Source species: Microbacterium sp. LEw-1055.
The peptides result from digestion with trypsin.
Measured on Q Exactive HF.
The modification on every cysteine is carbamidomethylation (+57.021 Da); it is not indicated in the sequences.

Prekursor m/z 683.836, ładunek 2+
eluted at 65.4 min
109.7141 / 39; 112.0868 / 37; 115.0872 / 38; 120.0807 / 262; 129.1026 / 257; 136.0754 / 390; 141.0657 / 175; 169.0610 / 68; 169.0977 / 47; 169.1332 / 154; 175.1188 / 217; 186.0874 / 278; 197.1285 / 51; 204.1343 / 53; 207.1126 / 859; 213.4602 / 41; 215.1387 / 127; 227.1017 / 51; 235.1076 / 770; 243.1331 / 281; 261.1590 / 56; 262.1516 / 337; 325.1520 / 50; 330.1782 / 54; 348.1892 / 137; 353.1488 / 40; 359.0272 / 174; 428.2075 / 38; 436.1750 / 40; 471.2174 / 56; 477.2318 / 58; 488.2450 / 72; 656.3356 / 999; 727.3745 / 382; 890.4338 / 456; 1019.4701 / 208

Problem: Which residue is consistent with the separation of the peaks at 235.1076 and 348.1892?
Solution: Taking the difference yields 113.0816, in agreement with leucine or isoleucine (L/I), residue mass 113.0841.

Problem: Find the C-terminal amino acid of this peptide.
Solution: Arginine, R.

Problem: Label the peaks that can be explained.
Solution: 175.1188 (y1 +R), 262.1516 (y2 +S), 488.2450 (y4 +PE), 656.3356 (y6 +PA), 727.3745 (y7 +A), 890.4338 (y8 +Y), 1019.4701 (y9 +E), 235.1076 (b2 +SF), 348.1892 (b3 +L), 477.2318 (b4 +E), 471.2174 (y4-NH3), 330.1782 (b3-H2O), 207.1126 (a2), 169.0977 (internal AP), 215.1387 (internal LE-CO), 227.1017 (internal PE), 243.1331 (internal LE), 261.1590 (internal FL), 112.0868 (imm(R-NH3)), 120.0807 (imm(F)), 136.0754 (imm(Y))

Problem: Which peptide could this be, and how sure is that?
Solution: SFLEYAPAPESR (prob. 99%)

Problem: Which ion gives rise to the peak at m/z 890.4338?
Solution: The signal at m/z 890.4338 corresponds to y8, namely the last 8 residues (YAPAPESR), charge 1+.

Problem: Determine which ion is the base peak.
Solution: At m/z 656.3356: y6, corresponding to the last 6 residues (PAPESR), charge 1+.